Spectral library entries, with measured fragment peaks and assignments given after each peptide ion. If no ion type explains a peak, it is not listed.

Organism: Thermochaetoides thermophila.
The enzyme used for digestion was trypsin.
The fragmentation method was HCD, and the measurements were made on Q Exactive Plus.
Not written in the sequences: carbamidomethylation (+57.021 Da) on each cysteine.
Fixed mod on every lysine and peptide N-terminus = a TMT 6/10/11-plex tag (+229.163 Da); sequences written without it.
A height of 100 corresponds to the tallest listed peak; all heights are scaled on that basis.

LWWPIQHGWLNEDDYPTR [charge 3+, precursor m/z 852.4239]
110.071 46 (Imm-H)
136.075 10 (Imm-Y)
159.091 13 (Imm-W)
175.119 14 (y1)
195.087 9 (internal HG)
230.170 27 (cleaved tag)
339.202 9 (internal PIQ)
343.253 21 (b1)
356.192 11 (y3-NH3)
373.218 12 (y3)
529.332 37 (b2)
536.281 63 (y4)
595.837 9 (b7++)
624.347 29 (b8++)
651.309 20 (y5)
687.417 15 (a3)
715.412 100 (b3)
751.835 11 (y12++)
766.333 8 (y6)
812.464 11 (b4)
897.550 9 (a5)
920.930 8 (y15++)
925.550 43 (b5)
1009.420 31 (y8)
1025.616 8 (a6)
1053.607 41 (b6)
1122.505 31 (y9)
1308.579 19 (y10)
1365.603 45 (y11)
1502.669 12 (y12)
Confidence: 99%

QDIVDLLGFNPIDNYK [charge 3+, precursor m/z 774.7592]
120.080 61 (Imm-F)
230.169 36 (cleaved tag)
376.275 66 (y1)
489.775 28 (y6++)
586.340 20 (b3)
653.380 29 (y3)
768.408 69 (y4)
800.433 100 (b5)
913.517 72 (b6)
978.543 71 (y6)
1083.622 46 (b8)
Confidence: 99%

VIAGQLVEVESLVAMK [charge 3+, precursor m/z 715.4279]
201.123 9 (internal SL)
229.118 22 (internal VE)
230.169 16 (cleaved tag)
376.274 55 (y1)
442.322 6 (b2)
507.315 68 (y2)
513.358 8 (b3)
578.352 100 (y3)
677.420 82 (y4)
698.438 77 (b5)
790.506 13 (y5)
811.522 83 (b6)
877.537 20 (y6)
910.590 48 (b7)
1006.582 19 (y7)
1039.633 57 (b8)
1138.699 8 (b9)
1336.764 13 (b11-H2O)
Confidence: 99%

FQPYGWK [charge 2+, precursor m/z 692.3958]
120.080 15 (Imm-F)
136.075 12 (Imm-Y)
159.091 16 (Imm-W)
230.169 96 (cleaved tag)
349.242 19 (a1)
376.274 66 (y1)
377.237 53 (b1)
477.300 16 (a2)
505.295 79 (b2)
562.355 12 (y2)
619.373 24 (y3)
683.879 8 (p-NH3++)
684.379 11 (p-NH3++ M+1)
737.418 7 (a4)
765.411 8 (b4)
782.439 13 (y4)
822.431 14 (b5)
879.491 100 (y5)
1007.545 15 (y6)
Confidence: 99%

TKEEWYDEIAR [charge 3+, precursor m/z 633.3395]
175.119 46 (y1)
230.170 64 (cleaved tag)
359.239 16 (y3)
409.262 16 (b3++)
473.783 35 (b4++)
488.282 50 (y4)
566.823 25 (b5++)
603.309 11 (y5)
627.338 15 (p-H2O+++)
705.868 100 (b7++)
766.373 13 (y6)
770.389 87 (b8++)
826.932 18 (b9++)
952.450 16 (y7)
Confidence: 99%